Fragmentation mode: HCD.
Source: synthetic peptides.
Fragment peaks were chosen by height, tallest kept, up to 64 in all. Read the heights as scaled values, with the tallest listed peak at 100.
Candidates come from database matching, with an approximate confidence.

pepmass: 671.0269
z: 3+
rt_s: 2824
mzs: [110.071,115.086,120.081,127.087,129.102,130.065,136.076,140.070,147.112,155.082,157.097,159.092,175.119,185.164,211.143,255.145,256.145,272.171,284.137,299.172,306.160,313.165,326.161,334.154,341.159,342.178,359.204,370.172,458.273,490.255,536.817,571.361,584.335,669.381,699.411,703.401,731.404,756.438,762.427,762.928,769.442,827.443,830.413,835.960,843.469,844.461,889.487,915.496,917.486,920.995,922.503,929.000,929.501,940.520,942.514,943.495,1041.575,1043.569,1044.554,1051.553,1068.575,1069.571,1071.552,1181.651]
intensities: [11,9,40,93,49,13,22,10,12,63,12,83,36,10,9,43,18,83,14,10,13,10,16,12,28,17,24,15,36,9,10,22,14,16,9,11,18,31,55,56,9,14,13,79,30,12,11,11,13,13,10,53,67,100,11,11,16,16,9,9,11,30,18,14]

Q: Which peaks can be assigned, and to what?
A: F immonium 120.081 | a2 127.087 | b2 155.082 | W immonium 159.092 | y1 175.119 | y2-NH3 255.145 | int(PW-CO) 256.145 | y2 272.171 | int(PW) 284.137 | int(GQL) 299.172 | int(WF-CO) 306.160 | a3 313.165 | int(WF) 334.154 | b3 341.159 | y3-NH3 342.178 | y3 359.204 | int(QPSG) 370.172 | y4 458.273 | int(FWR) 490.255 | y5 571.361 | y12++ 669.381 | y6 699.411 | y7 756.438 | y13++ 762.427 | y13++ 13C 762.928 | y14-NH3++ 827.443 | b6 830.413 | y14++ 835.960 | y8 843.469 | a7 915.496 | y9-H2O 922.503 | y15++ 929.000 | y15++ 13C 929.501 | y9 940.520 | b7 943.495 | y10-NH3 1051.553 | y10 1068.575 | b8 1071.552

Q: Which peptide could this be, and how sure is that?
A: GPWFWRLQPSGQLVSPR
Confidence in the match: confident

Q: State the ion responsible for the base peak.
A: Ion y9 is the peak at m/z 940.520: the last 9 residues (PSGQLVSPR), charge 1+.

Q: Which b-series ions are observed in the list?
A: b2, b3, b6, b7 and b8.